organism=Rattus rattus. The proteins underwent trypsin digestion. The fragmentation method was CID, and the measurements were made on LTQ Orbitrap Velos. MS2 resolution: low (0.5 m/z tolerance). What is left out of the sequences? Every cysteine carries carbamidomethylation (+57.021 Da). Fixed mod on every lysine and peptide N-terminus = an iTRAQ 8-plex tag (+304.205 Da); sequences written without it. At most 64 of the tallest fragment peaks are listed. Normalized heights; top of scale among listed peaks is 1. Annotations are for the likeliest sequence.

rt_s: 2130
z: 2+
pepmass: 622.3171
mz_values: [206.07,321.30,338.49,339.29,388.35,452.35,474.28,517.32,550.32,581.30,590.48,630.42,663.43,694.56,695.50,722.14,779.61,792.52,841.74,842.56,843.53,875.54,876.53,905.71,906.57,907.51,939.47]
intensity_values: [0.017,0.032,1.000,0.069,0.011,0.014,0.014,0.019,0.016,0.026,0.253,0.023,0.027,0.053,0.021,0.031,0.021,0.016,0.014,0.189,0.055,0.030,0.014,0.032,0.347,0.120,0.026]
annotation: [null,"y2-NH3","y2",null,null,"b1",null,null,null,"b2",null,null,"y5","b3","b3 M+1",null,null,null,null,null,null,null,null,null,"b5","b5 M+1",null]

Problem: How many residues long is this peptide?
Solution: 7 residues.

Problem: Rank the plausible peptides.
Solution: M[Oxidation]ELPDYR (prob. 98%)

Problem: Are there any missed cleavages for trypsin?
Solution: No missed cleavages.

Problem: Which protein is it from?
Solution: NADH dehydrogenase [ubiquinone] 1 beta subcomplex subunit 3 (Ndufb3, A0A8I5Y9A4, Rattus norvegicus), residues 24 to 30 (shared; other genes: 3).